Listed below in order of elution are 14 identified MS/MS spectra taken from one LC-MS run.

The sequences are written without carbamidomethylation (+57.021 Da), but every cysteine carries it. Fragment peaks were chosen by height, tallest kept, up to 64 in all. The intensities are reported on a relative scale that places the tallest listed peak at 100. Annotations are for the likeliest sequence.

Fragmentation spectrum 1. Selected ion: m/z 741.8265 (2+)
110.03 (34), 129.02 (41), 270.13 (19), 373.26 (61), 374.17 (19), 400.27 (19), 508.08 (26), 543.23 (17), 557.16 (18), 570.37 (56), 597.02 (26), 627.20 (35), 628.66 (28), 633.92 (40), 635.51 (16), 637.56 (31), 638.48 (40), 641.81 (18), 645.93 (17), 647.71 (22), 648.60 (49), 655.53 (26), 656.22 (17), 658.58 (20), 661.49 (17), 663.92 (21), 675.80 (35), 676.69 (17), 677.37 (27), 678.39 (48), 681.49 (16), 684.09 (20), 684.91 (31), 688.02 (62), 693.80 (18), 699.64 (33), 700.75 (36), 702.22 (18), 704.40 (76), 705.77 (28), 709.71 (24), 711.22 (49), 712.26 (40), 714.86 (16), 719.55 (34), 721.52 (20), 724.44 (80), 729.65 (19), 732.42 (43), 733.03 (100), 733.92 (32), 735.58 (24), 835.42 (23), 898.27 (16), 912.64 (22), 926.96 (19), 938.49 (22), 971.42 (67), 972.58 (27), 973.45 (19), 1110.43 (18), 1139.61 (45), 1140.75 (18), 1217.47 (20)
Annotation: 129.02 -> y1-18, 373.26 -> y3, 374.17 -> y3 13C, 638.48 -> b6, 677.37 -> b7-18, 733.03 -> precursor-18^2, 938.49 -> b10, 1110.43 -> b12, 1217.47 -> y13
Proposed peptide: HQDADAGDGAATPEK - 0.90
Modified residues: none
Molecular formula: C59H91N19O26
Explained intensity: 17%
Bond coverage: 4 of 14
From protein: Histone lysine methyltransferase, SET, putative (TGME49_292170, S8F0I2)
Organism: Toxoplasma gondii

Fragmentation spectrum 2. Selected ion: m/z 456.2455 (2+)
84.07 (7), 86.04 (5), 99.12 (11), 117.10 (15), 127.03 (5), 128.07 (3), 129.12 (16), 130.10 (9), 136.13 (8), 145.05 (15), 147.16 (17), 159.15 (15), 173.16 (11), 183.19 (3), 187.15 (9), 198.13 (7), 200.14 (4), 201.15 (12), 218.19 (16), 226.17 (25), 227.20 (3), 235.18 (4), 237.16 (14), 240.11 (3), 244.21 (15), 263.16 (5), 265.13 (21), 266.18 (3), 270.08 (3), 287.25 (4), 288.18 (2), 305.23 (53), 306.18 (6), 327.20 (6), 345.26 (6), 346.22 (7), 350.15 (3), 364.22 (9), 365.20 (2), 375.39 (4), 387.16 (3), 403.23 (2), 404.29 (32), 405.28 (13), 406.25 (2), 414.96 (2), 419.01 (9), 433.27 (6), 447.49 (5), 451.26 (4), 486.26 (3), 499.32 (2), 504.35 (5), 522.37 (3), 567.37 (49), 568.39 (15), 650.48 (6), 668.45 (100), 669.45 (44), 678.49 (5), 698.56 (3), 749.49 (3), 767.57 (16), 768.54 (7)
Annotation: 117.10 -> a2, 127.03 -> b2-18, 129.12 -> y1-18, 136.13 -> imm Y, 145.05 -> b2, 147.16 -> y1, 200.14 -> y2-18, 201.15 -> y2-17, 218.19 -> y2, 226.17 -> b3-18, 244.21 -> b3, 287.25 -> y3-18, 305.23 -> y3, 327.20 -> b4-18, 345.26 -> b4, 404.29 -> y4, 567.37 -> y5, 568.39 -> y5 13C, 650.48 -> y6-18, 668.45 -> y6, 669.45 -> y6 13C, 749.49 -> y7-18, 767.57 -> y7, 768.54 -> y7 13C
Proposed peptide: GSVTYVSAK - 0.99
Modified residues: none
Molecular formula: C40H66N10O14
Explained intensity: 68%
Bond coverage: 7 of 8
From protein: Membrane occupation and recognition nexus protein MORN1 (MORN1, A0A125YJY8)
Organism: Toxoplasma gondii

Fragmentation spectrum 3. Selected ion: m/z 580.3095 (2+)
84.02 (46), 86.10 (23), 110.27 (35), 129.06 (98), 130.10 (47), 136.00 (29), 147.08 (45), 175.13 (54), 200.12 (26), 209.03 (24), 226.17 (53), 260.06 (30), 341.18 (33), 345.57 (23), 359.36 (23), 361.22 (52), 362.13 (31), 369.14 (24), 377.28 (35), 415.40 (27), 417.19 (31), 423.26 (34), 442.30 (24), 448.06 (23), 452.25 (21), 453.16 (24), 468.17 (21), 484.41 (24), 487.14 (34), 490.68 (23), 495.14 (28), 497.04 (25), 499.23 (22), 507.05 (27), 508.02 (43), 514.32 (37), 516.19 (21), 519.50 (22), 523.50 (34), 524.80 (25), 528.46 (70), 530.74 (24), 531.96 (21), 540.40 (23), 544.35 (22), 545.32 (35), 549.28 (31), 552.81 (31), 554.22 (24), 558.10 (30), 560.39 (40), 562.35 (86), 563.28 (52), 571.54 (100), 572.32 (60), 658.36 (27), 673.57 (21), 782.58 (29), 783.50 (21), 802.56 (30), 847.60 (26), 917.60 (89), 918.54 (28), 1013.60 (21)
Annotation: 86.10 -> imm L/I, 110.27 -> imm H, 129.06 -> y1-18, 136.00 -> imm Y, 147.08 -> y1, 226.17 -> b2-17, 260.06 -> y2, 341.18 -> b3-17, 423.26 -> y3, 487.14 -> b4, 523.50 -> y8^2, 560.39 -> y4, 571.54 -> precursor-18^2, 673.57 -> y5, 802.56 -> y6, 917.60 -> y7, 918.54 -> y7 13C, 1013.60 -> b8
Proposed peptide: NKDELHYLK - 0.99
Modified residues: none
Molecular formula: C52H82N14O16
Explained intensity: 35%
Bond coverage: 8 of 8
From protein: CDK5 regulatory subunit-associated protein 3 (TGME49_310630, A0A125YLY1)
Organism: Toxoplasma gondii

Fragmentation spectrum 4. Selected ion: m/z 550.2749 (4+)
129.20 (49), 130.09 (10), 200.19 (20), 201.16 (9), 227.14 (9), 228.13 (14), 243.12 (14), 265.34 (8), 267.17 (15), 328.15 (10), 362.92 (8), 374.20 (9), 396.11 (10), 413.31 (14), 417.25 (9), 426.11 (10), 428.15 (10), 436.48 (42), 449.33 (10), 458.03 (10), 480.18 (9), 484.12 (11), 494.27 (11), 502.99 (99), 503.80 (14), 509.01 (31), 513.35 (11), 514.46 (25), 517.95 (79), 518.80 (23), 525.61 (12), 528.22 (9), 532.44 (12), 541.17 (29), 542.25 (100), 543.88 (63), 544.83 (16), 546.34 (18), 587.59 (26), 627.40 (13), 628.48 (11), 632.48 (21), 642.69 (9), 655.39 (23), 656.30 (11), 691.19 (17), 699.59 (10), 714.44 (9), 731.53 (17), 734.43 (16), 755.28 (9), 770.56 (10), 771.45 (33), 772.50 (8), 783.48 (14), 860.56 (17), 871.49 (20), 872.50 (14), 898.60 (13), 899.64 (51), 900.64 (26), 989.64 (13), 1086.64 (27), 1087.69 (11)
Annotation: 129.20 -> a1, 374.20 -> y3, 413.31 -> b3, 449.33 -> b7^2, 513.35 -> b8^2, 542.25 -> b4, 543.88 -> y9^2, 587.59 -> y10^2, 627.40 -> a5, 632.48 -> y5, 655.39 -> b5, 656.30 -> b5 13C, 714.44 -> y6-17, 731.53 -> y6, 734.43 -> b12^2, 783.48 -> b6, 860.56 -> y7, 989.64 -> y8, 1086.64 -> y9, 1087.69 -> y9 13C
Proposed peptide: RQQELQNQSPEEVEEAKR - 0.99
Modified residues: none
Molecular formula: C89H148N30O35
Explained intensity: 36%
Bond coverage: 12 of 17
From protein: Microneme protein MIC10 (MIC10, A0A125YLT9)
Organism: Toxoplasma gondii

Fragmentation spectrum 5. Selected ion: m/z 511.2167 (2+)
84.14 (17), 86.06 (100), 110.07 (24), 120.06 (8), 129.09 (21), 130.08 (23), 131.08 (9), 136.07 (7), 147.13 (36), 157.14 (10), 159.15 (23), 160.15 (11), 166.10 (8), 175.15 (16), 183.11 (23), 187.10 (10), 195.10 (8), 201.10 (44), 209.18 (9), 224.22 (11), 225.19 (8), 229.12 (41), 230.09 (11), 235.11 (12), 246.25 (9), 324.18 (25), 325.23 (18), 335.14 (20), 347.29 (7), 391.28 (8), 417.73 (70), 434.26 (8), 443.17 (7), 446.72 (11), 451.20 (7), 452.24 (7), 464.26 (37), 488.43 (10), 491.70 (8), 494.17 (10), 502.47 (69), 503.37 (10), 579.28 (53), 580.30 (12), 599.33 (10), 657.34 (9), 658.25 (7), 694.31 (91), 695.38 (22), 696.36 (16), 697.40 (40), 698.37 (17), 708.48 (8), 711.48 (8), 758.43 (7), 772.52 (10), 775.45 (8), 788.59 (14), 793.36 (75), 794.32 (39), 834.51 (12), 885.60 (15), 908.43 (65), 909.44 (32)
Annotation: 157.14 -> y1-18, 175.15 -> y1, 201.10 -> a2, 229.12 -> b2, 335.14 -> y2, 443.17 -> b4, 464.26 -> y3, 502.47 -> precursor-18^2, 579.28 -> y4, 580.30 -> y4 13C, 694.31 -> y5, 695.38 -> y5 13C, 793.36 -> y6, 794.32 -> y6 13C, 908.43 -> y7, 909.44 -> y7 13C
Proposed peptide: LDVDDECR - 0.99
Modified residues: only the fixed ones
Molecular formula: C39H64N12O18S
Explained intensity: 45%
Bond coverage: 7 of 7
From protein: Uncharacterized protein (TGME49_281650, S8F3L8)
Organism: Toxoplasma gondii

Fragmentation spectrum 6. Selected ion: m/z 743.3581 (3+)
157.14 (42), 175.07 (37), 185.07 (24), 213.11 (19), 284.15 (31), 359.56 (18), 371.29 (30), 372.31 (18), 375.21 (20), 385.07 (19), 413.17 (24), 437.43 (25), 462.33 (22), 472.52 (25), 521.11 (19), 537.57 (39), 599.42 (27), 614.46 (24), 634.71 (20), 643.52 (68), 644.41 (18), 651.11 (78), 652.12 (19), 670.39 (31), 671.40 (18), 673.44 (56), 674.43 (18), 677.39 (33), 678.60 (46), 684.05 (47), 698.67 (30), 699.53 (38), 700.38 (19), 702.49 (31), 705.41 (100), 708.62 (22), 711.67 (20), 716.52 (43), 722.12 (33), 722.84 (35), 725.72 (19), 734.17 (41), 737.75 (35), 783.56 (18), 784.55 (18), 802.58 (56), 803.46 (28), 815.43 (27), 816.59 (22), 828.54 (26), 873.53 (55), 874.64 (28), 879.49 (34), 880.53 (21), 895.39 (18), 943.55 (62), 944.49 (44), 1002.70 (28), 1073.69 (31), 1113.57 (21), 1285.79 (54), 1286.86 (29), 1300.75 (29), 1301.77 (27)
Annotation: 157.14 -> y1-18, 175.07 -> y1, 185.07 -> a2, 213.11 -> b2, 437.43 -> y8^2, 472.52 -> b8^2, 521.11 -> b9^2, 537.57 -> y10^2, 599.42 -> y5-17, 643.52 -> y12^2, 673.44 -> y6, 674.43 -> y6 13C, 678.60 -> b12^2, 702.49 -> b6, 737.75 -> precursor-18^3, 783.56 -> y15-18^2, 784.55 -> y7-18, 802.58 -> y7, 803.46 -> y7 13C, 815.43 -> b7, 873.53 -> y8, 874.64 -> y8 13C, 943.55 -> b8, 944.49 -> b8 13C, 1002.70 -> y9, 1073.69 -> y10, 1285.79 -> y12, 1286.86 -> y12 13C
Proposed peptide: DPM(ox)REGLQPDAEAEGAKIER - 0.99
Modified residues: oxidation on M3
Molecular formula: C91H150N28O35S
Explained intensity: 48%
Bond coverage: 11 of 19
From protein: Uncharacterized protein (TGME49_225020, S8G5Q1)
Organism: Toxoplasma gondii

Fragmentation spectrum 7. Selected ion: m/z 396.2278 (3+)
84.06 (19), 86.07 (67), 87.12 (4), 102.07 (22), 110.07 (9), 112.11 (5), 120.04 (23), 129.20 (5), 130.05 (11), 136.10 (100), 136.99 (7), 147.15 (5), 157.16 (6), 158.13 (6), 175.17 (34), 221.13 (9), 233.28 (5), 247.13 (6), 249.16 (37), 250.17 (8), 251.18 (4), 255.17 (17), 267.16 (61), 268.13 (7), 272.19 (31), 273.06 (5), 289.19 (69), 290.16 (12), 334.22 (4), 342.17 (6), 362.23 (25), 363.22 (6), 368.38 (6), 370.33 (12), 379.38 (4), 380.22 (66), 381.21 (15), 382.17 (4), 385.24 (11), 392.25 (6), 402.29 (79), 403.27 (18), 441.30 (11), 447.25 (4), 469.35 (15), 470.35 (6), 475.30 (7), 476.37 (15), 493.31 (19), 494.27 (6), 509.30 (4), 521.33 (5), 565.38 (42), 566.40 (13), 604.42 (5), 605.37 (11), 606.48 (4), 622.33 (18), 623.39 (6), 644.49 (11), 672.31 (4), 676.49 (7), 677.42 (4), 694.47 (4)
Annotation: 86.07 -> imm L/I, 120.04 -> imm F, 129.20 -> a1, 136.10 -> b3^2, 157.16 -> y1-18, 158.13 -> y1-17, 175.17 -> y1, 255.17 -> y2-17, 272.19 -> y2, 370.33 -> b4, 402.29 -> y3-17, 403.27 -> y3-17 13C, 469.35 -> b5, 470.35 -> b5 13C, 476.37 -> y4, 605.37 -> y5, 606.48 -> y5 13C, 694.47 -> b7-17
Proposed peptide: RGGVVLEGFPR - 0.99
Modified residues: none
Molecular formula: C53H87N17O14
Explained intensity: 42%
Bond coverage: 7 of 10
From protein: Adenylate kinase superfamily protein (TGME49_258640, S8F768)
Organism: Toxoplasma gondii

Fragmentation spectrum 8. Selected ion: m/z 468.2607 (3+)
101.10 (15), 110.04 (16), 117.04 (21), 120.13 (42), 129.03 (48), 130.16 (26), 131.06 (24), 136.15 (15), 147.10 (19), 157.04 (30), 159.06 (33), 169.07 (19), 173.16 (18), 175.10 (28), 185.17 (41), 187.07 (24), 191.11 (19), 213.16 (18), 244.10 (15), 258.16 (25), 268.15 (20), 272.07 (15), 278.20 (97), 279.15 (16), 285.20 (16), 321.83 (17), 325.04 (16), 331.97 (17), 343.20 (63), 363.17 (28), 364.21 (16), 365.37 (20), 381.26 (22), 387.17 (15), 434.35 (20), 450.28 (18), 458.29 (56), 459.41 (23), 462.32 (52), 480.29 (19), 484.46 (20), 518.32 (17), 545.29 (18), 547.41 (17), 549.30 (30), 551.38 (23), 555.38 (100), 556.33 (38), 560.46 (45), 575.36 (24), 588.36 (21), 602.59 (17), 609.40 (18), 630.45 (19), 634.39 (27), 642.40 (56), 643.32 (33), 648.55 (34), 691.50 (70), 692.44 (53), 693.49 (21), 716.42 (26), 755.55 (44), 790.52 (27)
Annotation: 159.06 -> a2, 169.07 -> b2-18, 175.10 -> y1, 187.07 -> b2, 272.07 -> y2, 278.20 -> y5^2, 321.83 -> y6^2, 325.04 -> b7^2, 343.20 -> y3, 363.17 -> b4-18, 381.26 -> b4 or b8^2, 458.29 -> y4, 459.41 -> y4 13C, 462.32 -> precursor-18^3, 549.30 -> b6, 555.38 -> y5, 556.33 -> y5 13C, 560.46 -> y11^2, 642.40 -> y6, 648.55 -> b7, 755.55 -> y7
Proposed peptide: VSPPPAVLSPDAPR - 0.99
Modified residues: none
Molecular formula: C63H103N17O19
Explained intensity: 45%
Bond coverage: 10 of 13
From protein: Uncharacterized protein (TGME49_234250, S8ETW5)
Organism: Toxoplasma gondii

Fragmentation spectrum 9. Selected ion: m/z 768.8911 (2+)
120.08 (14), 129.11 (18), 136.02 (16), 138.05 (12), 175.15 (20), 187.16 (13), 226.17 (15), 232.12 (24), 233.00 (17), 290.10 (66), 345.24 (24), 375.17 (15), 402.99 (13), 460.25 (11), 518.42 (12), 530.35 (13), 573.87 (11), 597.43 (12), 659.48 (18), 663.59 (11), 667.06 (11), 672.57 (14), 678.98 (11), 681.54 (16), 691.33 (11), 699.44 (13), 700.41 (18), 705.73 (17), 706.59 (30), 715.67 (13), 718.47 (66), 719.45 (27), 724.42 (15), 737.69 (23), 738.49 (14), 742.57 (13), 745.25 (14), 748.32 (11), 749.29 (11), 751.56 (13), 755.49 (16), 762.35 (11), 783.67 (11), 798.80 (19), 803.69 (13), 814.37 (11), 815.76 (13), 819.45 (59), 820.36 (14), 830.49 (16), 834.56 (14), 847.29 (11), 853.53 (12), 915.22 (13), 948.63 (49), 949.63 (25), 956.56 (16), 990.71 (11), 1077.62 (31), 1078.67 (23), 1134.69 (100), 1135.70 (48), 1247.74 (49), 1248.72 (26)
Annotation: 136.02 -> imm Y, 175.15 -> y1, 232.12 -> y2, 290.10 -> b3, 345.24 -> y3, 375.17 -> a4, 460.25 -> b5, 700.41 -> b7-18 or y6-18, 718.47 -> y6, 719.45 -> y6 13C, 819.45 -> y7 or b8, 948.63 -> y8, 949.63 -> y8 13C, 1077.62 -> y9, 1078.67 -> y9 13C, 1134.69 -> y10, 1135.70 -> y10 13C, 1247.74 -> y11, 1248.72 -> y11 13C
Proposed peptide: AAM(ox)LGEETPYILGR - 0.99
Modified residues: oxidation on M3
Molecular formula: C67H109N17O22S
Explained intensity: 52%
Bond coverage: 8 of 13
From protein: Transmembrane protein (TGME49_210820, A0A125YKS3)
Organism: Toxoplasma gondii

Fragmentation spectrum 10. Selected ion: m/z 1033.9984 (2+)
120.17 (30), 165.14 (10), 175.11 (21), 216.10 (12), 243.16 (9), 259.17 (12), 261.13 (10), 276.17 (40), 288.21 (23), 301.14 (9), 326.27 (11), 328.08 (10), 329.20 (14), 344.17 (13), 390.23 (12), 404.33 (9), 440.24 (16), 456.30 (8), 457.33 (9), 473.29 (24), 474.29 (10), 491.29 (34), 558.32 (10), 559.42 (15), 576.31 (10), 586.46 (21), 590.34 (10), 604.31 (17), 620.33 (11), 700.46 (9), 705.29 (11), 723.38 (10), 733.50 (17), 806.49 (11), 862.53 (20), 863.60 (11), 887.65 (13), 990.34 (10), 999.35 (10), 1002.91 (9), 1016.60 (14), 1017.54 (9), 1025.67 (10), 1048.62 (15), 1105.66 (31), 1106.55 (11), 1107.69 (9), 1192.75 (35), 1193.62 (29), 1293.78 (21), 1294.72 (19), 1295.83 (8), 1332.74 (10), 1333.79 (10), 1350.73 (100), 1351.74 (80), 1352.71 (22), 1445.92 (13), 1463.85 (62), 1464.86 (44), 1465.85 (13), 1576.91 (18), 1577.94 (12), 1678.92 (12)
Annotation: 175.11 -> y1, 259.17 -> b2-17, 276.17 -> b2, 390.23 -> b3, 404.33 -> y4, 473.29 -> b4-18 or y5-18, 491.29 -> y5 or b4, 576.31 -> a5, 586.46 -> b5-18, 604.31 -> b5, 620.33 -> y6, 700.46 -> b6-17, 862.53 -> y8, 863.60 -> y8 13C, 1048.62 -> y9, 1105.66 -> y10, 1106.55 -> y10 13C, 1192.75 -> y11, 1193.62 -> y11 13C, 1293.78 -> y12, 1294.72 -> y12 13C, 1332.74 -> y13-18, 1333.79 -> y13-18 13C, 1350.73 -> y13, 1351.74 -> y13 13C, 1463.85 -> y14, 1464.86 -> y14 13C, 1576.91 -> y15 or b14
Proposed peptide: FQNTLLGTSGWNQESGTAR - 0.99
Modified residues: none
Molecular formula: C88H135N27O31
Explained intensity: 63%
Bond coverage: 12 of 18
From protein: Uncharacterized protein (TGME49_240510, S8GFU2)
Organism: Toxoplasma gondii

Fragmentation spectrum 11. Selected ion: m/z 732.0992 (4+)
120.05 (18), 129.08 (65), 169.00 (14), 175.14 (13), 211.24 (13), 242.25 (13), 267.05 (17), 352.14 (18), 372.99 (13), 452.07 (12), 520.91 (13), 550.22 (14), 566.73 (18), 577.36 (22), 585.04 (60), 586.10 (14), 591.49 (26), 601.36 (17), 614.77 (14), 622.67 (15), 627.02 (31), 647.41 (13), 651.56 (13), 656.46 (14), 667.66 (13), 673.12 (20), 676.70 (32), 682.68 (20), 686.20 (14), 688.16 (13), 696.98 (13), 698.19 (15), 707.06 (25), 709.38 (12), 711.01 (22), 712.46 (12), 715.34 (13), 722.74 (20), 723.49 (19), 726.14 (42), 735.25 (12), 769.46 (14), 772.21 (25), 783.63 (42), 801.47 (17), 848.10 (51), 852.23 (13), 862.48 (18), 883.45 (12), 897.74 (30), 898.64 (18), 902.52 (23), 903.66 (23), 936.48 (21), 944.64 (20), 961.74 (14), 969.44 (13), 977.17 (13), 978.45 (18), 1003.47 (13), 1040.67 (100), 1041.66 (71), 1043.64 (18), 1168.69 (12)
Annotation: 175.14 -> y1, 211.24 -> b2-17, 566.73 -> b9^2, 591.49 -> y10^2, 627.02 -> y11^2, 676.70 -> y12^2, 726.14 -> y13^2, 783.63 -> y14^2, 848.10 -> y15^2, 897.74 -> y16^2, 1003.47 -> b8, 1043.64 -> y18^2
Proposed peptide: VKQEEPEYEVEDVVAYTEDDRGVAR - 0.99
Modified residues: none
Molecular formula: C125H193N33O48
Explained intensity: 24%
Bond coverage: 10 of 24
From protein: 'chromo' (CHRromatin Organization MOdifier) domain-containing protein (TGME49_268280, S8GIF1)
Organism: Toxoplasma gondii

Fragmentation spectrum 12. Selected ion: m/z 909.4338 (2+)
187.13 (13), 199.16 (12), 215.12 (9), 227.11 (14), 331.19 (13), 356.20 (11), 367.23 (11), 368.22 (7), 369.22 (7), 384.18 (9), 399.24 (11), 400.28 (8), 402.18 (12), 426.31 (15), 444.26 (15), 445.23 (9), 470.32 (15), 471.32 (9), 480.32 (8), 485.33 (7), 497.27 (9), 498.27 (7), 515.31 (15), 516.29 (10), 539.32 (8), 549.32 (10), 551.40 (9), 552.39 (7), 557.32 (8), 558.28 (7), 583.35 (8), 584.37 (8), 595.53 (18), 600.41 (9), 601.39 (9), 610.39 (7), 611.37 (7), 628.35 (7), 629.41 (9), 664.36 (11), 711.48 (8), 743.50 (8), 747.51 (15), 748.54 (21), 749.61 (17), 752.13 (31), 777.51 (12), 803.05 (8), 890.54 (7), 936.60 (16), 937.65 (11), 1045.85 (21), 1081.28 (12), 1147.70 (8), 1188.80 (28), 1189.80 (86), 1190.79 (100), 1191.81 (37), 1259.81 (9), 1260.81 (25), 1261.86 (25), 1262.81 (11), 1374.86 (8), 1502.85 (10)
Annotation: 187.13 -> a2, 215.12 -> b2, 384.18 -> y3-18, 402.18 -> y3, 549.32 -> y4, 664.36 -> y5, 752.13 -> y12^2, 777.51 -> y6, 890.54 -> y7, 1147.70 -> y9, 1502.85 -> y12
Proposed peptide: DVTPEEQELLDM(ox)INR - 0.90
Modified residues: oxidation on M12
Molecular formula: C75H124N20O30S
Explained intensity: 14%
Bond coverage: 8 of 14
From protein: Uncharacterized protein (TGME49_227000, S8F125)
Organism: Toxoplasma gondii

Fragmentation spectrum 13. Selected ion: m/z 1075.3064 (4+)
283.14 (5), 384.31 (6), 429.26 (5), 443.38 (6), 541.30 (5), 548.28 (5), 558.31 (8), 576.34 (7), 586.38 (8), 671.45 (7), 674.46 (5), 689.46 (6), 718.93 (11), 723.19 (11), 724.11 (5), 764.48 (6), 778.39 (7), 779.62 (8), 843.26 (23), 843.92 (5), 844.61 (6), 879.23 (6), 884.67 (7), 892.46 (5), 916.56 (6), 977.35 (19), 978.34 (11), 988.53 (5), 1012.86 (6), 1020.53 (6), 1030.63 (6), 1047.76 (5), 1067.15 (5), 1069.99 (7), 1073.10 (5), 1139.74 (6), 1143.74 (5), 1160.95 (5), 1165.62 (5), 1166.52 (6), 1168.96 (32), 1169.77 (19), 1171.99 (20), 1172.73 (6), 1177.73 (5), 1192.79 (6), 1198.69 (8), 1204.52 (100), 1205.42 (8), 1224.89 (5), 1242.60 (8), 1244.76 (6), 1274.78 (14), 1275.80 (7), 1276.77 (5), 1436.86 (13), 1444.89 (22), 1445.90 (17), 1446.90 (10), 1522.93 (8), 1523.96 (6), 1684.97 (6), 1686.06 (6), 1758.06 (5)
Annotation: 283.14 -> b4-18, 384.31 -> y3-18, 429.26 -> b5, 558.31 -> b6-18, 576.34 -> b6, 586.38 -> y5, 671.45 -> b7-18, 674.46 -> y11^2, 689.46 -> b7, 723.19 -> y12^2, 779.62 -> y21^3, 843.26 -> b16-18^2 or y14^2, 879.23 -> y15^2, 884.67 -> y8, 977.35 -> y17^2, 1047.76 -> y9, 1069.99 -> y19^2, 1168.96 -> y21^2, 1171.99 -> y31^3, 1192.79 -> y10-18, 1244.76 -> b12, 1444.89 -> y12, 1445.90 -> y12 13C, 1684.97 -> b16-18
Proposed peptide: TAAGQFLPPPTYKDQSFLPTNAPVAIQPHYYGQLPSVQR - 0.99
Modified residues: none
Molecular formula: C199H297N51O56
Explained intensity: 41%
Bond coverage: 14 of 38
From protein: Tola protein (TGME49_231840, A0A125YG78)
Organism: Toxoplasma gondii

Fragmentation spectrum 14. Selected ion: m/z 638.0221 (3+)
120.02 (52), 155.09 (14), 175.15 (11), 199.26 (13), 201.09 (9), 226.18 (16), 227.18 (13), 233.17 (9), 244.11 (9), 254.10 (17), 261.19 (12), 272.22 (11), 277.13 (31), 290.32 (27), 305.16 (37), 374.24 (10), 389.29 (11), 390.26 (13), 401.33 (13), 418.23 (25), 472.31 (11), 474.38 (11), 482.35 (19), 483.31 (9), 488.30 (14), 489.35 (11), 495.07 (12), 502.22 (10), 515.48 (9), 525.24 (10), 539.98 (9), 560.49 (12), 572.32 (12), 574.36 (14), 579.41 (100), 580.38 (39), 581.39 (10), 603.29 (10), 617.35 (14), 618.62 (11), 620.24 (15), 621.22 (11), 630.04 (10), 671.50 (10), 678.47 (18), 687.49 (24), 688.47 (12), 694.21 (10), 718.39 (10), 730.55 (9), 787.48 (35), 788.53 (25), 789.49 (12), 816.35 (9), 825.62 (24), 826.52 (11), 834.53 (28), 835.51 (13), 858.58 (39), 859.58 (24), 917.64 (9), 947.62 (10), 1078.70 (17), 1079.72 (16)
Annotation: 175.15 -> y1, 272.22 -> y2, 290.32 -> y5^2, 389.29 -> b3, 482.35 -> y4, 488.30 -> b4, 495.07 -> b9^2, 539.98 -> y10^2, 579.41 -> y5, 580.38 -> y5 13C, 678.47 -> y6, 687.49 -> b6, 688.47 -> b6 13C, 825.62 -> y7, 826.52 -> y7 13C, 834.53 -> b7, 835.51 -> b7 13C, 1078.70 -> y10
Proposed peptide: M(ox)QLVQAFPGVFVPPIPR - 0.98
Modified residues: oxidation on M1
Molecular formula: C91H142N22O21S
Explained intensity: 36%
Bond coverage: 11 of 16
From protein: PX domain-containing protein (TGME49_309870, A0A125YM54)
Organism: Toxoplasma gondii

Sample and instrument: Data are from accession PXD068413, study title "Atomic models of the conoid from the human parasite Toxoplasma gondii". The sample was sourced from Toxoplasma gondii. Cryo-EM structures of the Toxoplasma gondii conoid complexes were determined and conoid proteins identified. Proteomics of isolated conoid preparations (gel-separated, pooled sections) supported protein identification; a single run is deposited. Digestion protease: trypsin. Data were collected on Orbitrap Eclipse. Fragments were measured at unit resolution, so match them within 0.5 m/z.